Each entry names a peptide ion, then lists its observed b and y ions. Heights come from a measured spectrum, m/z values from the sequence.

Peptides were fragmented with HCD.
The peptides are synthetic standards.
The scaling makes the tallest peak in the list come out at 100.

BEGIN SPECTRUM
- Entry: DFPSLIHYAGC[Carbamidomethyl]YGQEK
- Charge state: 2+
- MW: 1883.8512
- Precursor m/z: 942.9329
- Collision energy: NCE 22
> 461.235,3 y4
> 560.271,11 b5
> 606.759,3 y10^2
> 624.299,3 y5
> 673.356,14 b6
> 810.414,11 b7
> 811.885,100 y14^2
> 841.351,17 y7
> 869.880,3 b15^2
> 885.419,86 y15^2
> 912.388,19 y8
> 973.478,14 b8
> 1044.515,11 b9
> 1075.451,22 y9
> 1212.510,44 y10
> 1325.594,14 y11
> 1424.630,3 b12
END SPECTRUM

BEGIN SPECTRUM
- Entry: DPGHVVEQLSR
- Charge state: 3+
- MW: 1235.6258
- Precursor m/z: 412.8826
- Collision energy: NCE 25
> 175.119,22 y1
> 188.121,3 y3^2
> 213.087,6 b2
> 252.150,6 y4^2
> 253.622,6 b5^2
> 262.151,75 y2
> 303.156,13 b6^2
> 367.677,34 b7^2
> 375.235,100 y3
> 407.167,21 b4
> 431.706,11 b8^2
> 503.294,68 y4
> 506.236,48 b5
> 512.780,30 y9^2
> 561.307,13 y10^2
> 605.304,36 b6
> 632.336,57 y5
> 731.405,12 y6
> 734.347,22 b7
> 830.473,10 y7
> 862.405,13 b8
END SPECTRUM

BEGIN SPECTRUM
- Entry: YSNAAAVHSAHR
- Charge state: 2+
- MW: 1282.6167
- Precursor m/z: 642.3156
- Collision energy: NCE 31
> 175.119,38 y1
> 251.103,28 b2
> 312.178,19 y2
> 365.146,34 b3
> 460.246,19 y9^2
> 470.247,34 y4
> 517.268,35 y10^2
> 560.784,39 y11^2
> 607.306,87 y5
> 706.374,60 y6
> 777.411,100 y7
> 848.449,84 y8
> 919.486,27 y9
END SPECTRUM

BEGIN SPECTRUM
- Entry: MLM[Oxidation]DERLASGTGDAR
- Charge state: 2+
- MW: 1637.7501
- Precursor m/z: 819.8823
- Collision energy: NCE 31
> 175.119,10 y1
> 245.132,2 b2
> 246.156,100 y2
> 502.268,9 y10^2
> 566.789,45 y11^2
> 576.274,2 y6
> 624.302,3 y12^2
> 663.306,4 y7
> 697.820,1 y13^2
> 734.343,5 y8
> 847.427,5 y9
> 976.459,1 b8
> 1393.609,21 b13
> 1394.633,10 y13
> 1464.646,1 b14
END SPECTRUM

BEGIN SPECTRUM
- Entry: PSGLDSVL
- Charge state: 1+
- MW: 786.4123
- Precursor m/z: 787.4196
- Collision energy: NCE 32
> 185.092,12 b2
> 242.114,43 b3
> 355.198,32 b4
> 470.225,100 b5
> 557.257,30 b6
> 656.325,21 b7
END SPECTRUM

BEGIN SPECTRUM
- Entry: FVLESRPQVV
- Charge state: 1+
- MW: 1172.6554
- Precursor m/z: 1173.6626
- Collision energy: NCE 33
> 247.144,26 b2
> 345.213,3 y3
> 360.228,14 b3
> 442.266,49 y4
> 489.271,14 b4
> 576.303,5 b5
> 598.367,5 y5
> 685.399,100 y6
> 732.404,74 b6
> 814.442,6 y7
> 957.515,8 b8
> 1026.594,3 y9
> 1056.584,15 b9
END SPECTRUM

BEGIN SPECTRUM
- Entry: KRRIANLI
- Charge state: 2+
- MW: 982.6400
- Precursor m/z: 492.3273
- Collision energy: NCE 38
> 132.102,38 y1
> 245.186,37 y2
> 277.698,8 b4^2
> 285.203,6 b2
> 313.216,17 b5^2
> 370.238,100 b6^2
> 426.780,35 b7^2
> 428.280,23 y7^2
> 441.304,13 b3
> 554.389,4 b4
> 625.426,6 b5
> 699.451,23 y6
> 739.469,6 b6
> 852.553,2 b7
END SPECTRUM

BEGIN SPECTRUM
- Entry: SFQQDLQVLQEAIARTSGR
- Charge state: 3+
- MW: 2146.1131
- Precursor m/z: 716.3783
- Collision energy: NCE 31
> 175.119,3 y1
> 235.108,20 b2
> 324.183,1 y6^2
> 363.166,10 b3
> 380.725,2 y7^2
> 416.243,5 y8^2
> 420.220,2 y4
> 480.765,5 y9^2
> 491.225,3 b4
> 544.794,15 y10^2
> 601.336,42 y11^2
> 606.252,4 b5
> 650.870,51 y12^2
> 714.900,66 y13^2
> 719.336,1 b6
> 771.442,59 y14^2
> 828.955,81 y15^2
> 831.480,2 y8
> 847.394,1 b7
> 892.984,100 y16^2
> 946.463,1 b8
> 957.014,49 y17^2
END SPECTRUM

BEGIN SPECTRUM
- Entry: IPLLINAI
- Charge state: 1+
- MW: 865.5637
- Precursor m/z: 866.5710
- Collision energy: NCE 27
> 203.139,1 y2
> 211.144,19 b2
> 317.182,6 y3
> 324.228,72 b3
> 430.266,3 y4
> 437.312,100 b4
> 543.350,5 y5
> 550.396,41 b5
> 664.439,25 b6
> 735.476,36 b7
> 753.487,15 y7
END SPECTRUM